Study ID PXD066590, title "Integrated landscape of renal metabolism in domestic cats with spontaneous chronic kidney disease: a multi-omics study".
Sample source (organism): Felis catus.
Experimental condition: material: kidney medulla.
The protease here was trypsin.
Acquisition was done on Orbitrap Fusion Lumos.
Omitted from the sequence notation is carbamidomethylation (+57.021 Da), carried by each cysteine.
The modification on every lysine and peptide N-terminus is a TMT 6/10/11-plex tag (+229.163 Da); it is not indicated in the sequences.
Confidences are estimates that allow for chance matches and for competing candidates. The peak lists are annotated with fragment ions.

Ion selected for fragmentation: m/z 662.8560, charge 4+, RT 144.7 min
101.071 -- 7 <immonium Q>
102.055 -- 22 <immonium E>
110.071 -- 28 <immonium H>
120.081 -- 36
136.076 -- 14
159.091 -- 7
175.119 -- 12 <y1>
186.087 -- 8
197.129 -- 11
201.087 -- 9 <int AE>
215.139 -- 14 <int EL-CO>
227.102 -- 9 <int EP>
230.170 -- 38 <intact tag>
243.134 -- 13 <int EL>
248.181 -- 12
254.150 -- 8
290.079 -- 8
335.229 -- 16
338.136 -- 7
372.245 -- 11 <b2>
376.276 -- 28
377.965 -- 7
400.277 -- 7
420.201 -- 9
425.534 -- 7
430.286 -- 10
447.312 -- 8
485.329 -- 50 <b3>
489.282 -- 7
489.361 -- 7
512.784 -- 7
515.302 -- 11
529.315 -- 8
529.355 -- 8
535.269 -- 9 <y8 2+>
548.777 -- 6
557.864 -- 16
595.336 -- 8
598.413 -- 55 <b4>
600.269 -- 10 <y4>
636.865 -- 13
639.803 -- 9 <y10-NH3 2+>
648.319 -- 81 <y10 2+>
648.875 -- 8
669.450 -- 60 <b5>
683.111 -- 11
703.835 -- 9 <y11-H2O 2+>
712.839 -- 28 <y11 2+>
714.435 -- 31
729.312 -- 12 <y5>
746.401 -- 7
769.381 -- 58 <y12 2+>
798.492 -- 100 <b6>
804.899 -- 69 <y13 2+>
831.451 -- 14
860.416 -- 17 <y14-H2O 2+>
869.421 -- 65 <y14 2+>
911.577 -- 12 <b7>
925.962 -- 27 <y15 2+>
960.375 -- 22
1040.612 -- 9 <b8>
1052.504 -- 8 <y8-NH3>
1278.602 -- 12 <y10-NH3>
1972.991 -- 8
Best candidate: AALLAELEALEPEALREHCQR
Confidence: secure
PTMs: only the fixed ones
Matched intensity: 69%
Backbone bonds with an ion: 14 of 20
From protein: UDP-N-acetylglucosamine pyrophosphorylase 1 like 1 (UAP1L1, A0ABI7Z7D8)
Organism: Felis catus
Order not shown by the fragments: A1-A2, P12-E13, A14-R16, H18-Q20